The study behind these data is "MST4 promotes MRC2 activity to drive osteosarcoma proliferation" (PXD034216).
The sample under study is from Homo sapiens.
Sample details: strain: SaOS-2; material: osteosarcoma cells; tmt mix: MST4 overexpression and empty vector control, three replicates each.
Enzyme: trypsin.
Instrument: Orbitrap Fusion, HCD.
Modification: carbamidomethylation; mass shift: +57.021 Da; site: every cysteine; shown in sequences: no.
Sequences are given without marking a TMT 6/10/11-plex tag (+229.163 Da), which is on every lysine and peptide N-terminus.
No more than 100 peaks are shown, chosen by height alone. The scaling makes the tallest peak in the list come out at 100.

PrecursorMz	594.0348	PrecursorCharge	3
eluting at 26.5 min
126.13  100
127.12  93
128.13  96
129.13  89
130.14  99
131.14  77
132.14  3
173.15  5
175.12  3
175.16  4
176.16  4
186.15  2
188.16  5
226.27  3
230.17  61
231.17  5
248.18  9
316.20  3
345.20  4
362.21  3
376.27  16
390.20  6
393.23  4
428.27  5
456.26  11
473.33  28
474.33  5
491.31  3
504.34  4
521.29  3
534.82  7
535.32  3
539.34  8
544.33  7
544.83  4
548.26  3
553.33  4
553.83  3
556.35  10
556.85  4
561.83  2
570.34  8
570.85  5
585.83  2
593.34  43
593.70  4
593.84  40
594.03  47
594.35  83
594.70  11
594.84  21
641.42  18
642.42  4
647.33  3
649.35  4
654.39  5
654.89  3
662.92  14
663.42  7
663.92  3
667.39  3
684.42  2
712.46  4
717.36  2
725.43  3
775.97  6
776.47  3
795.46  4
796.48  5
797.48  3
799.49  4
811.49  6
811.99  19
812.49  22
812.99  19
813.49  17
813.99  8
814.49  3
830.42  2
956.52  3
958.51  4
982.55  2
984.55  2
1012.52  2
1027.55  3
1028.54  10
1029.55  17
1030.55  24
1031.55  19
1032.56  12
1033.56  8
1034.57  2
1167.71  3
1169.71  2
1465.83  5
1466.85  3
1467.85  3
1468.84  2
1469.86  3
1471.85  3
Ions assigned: 376.27 y1 +K, 473.33 y2 +P, 641.42 y4 +PA, 712.46 y5 +A, 799.49 y6 +S, 662.92 y9++ +PAK, 456.26 b2 +PE, 491.31 b5++ +PAK, 534.82 b6++ +S, 570.34 b7++ +A, 654.39 b9++ +PA, 561.83 b7-NH3++, 428.27 a2, 594.03 precursor+++, 684.42 int(PAKSA), 230.17 tag ion, 126.13 reporter, 127.12 reporter, 128.13 reporter, 129.13 reporter, 130.14 reporter, 131.14 reporter, 132.14 reporter M+1, 231.17 tag ion M+1, 474.33 y2 M+1, 535.32 b6++ M+1, 570.85 b7++ M+1, 642.42 y4 M+1, 663.42 y9++ M+1, 663.92 y9++ M+2
Candidate peptides: {"PEPAKSAPAPK": 0.99}
Modified residues: only the fixed ones
Elemental formula: C73[13C]12H141N16[15N]3O21
Theoretical neutral mass: 1779.0863 Da
Precursor mass error: -2.1 ppm
Matched intensity: 59%
Precursor neutral mass: 1779.083 Da
Order taken from the database: P1-E2, P3-K5, P8-A9